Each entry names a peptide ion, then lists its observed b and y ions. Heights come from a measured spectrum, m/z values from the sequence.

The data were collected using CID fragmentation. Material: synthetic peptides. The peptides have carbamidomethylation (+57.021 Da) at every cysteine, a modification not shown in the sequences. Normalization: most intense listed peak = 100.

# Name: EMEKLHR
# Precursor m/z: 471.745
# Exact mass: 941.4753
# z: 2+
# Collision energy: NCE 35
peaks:
175.119 17 (y1)
261.090 25 (b2)
277.182 2 (y4++)
312.178 5 (y2)
316.160 3 (b5++)
390.133 9 (b3)
407.224 11 (y6++)
425.262 100 (y3)
518.228 1 (b4)
553.357 1 (y4)
631.312 5 (b5)
682.399 15 (y5)
768.371 4 (b6)
813.440 8 (y6)

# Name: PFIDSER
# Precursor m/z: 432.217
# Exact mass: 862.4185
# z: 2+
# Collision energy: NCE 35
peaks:
175.119 2 (y1)
245.128 39 (b2)
304.162 1 (y2)
310.156 1 (y5++)
358.213 8 (b3)
383.690 1 (y6++)
391.194 16 (y3)
473.239 10 (b4)
506.221 31 (y4)
560.271 1 (b5)
619.305 100 (y5)
689.314 1 (b6)
766.373 23 (y6)

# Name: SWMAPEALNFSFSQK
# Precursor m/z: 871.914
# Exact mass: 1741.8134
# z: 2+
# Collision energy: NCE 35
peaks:
274.119 10 (b2)
275.171 2 (y2)
362.203 5 (y3)
405.159 15 (b3)
429.211 1 (y7++)
476.196 26 (b4)
485.753 2 (y8++)
509.272 12 (y4)
521.272 1 (y9++)
573.249 5 (b5)
596.304 10 (y5)
634.320 20 (y11++)
669.838 22 (y12++)
702.292 6 (b6)
735.358 24 (y13++)
743.372 11 (y6)
773.329 8 (b7)
828.398 12 (y14++)
857.415 30 (y7)
886.413 4 (b8)
970.499 11 (y8)
1000.456 5 (b9)
1041.536 7 (y9)
1147.524 3 (b10)
1170.579 5 (y10)
1234.556 7 (b11)
1267.632 100 (y11)
1338.669 17 (y12)
1381.625 6 (b12)
1468.657 2 (b13)
1469.709 6 (y13)
1596.715 5 (b14)
1655.789 1 (y14)

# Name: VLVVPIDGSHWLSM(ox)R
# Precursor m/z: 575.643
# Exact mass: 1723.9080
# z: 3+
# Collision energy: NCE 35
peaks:
175.119 1 (y1)
205.097 1 (y3++)
213.160 8 (b2)
312.228 7 (b3)
322.154 1 (y2)
409.186 1 (y3)
411.297 5 (b4)
423.208 1 (y6++)
495.235 1 (y8++)
508.349 1 (b5)
522.270 1 (y4)
552.748 1 (y9++)
602.330 4 (b11++)
609.290 1 (y10++)
621.433 1 (b6)
657.817 43 (y11++)
658.872 9 (b12++)
702.388 1 (b13++)
707.351 26 (y12++)
708.350 7 (y5)
736.460 1 (b7)
756.885 100 (y13++)
793.482 1 (b8)
813.427 4 (y14++)
845.409 1 (y6)
880.514 1 (b9)
932.441 1 (y7)
989.462 1 (y8)
1104.489 1 (y9)
1314.626 1 (y11)

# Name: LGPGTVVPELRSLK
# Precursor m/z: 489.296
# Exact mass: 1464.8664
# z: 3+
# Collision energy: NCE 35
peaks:
147.113 1 (y1)
171.113 8 (b2)
174.118 1 (y3++)
252.169 1 (y4++)
268.166 1 (b3)
308.711 10 (y5++)
325.187 2 (b4)
347.229 1 (y3)
373.232 1 (y6++)
421.758 5 (y7++)
426.235 1 (b5)
471.293 10 (y8++)
503.330 1 (y4)
520.827 17 (y9++)
525.303 2 (b6)
571.351 15 (y10++)
599.861 12 (y11++)
616.414 1 (y5)
624.372 1 (b7)
648.388 100 (y12++)
660.388 1 (b13++)
676.898 79 (y13++)
721.424 1 (b8)
745.457 1 (y6)
842.509 2 (y7)
850.467 2 (b9)
941.578 1 (y8)
1040.646 1 (y9)

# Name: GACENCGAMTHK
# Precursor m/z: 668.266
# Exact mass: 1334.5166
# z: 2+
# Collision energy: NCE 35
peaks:
284.172 11 (y2)
289.096 13 (b3)
385.219 23 (y3)
418.139 6 (b4)
459.700 3 (y8++)
516.260 29 (y4)
524.221 2 (y9++)
532.182 5 (b5)
587.297 13 (y5)
604.236 100 (y10++)
639.755 11 (y11++)
644.318 33 (y6)
692.213 7 (b6)
749.234 1 (b7)
804.349 35 (y7)
820.271 4 (b8)
918.392 44 (y8)
951.312 10 (b9)
1047.435 27 (y9)
1052.359 7 (b10)
1189.418 23 (b11)
1207.465 6 (y10)

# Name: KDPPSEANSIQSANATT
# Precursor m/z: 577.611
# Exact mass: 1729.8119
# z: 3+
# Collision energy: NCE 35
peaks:
171.095 1 (b3++)
221.113 3 (y2)
244.129 3 (b2)
263.137 1 (b5++)
292.150 1 (y3)
341.182 2 (b3)
363.177 2 (b7++)
406.193 3 (y4)
420.198 5 (b8++)
438.235 3 (b4)
463.714 11 (b9++)
477.230 6 (y5)
520.256 39 (b10++)
525.267 9 (b5)
564.262 24 (y6)
584.286 11 (b11++)
627.802 11 (b12++)
654.309 8 (b6)
663.320 11 (b13++)
692.321 18 (y7)
720.342 9 (b14++)
725.346 6 (b7)
755.860 8 (b15++)
805.405 18 (y8)
806.384 100 (b16++)
839.389 4 (b8)
892.437 2 (y9)
926.421 5 (b9)
1006.480 1 (y10)
1039.505 4 (b10)
1077.517 1 (y11)
1167.564 1 (b11)
1325.633 1 (b13)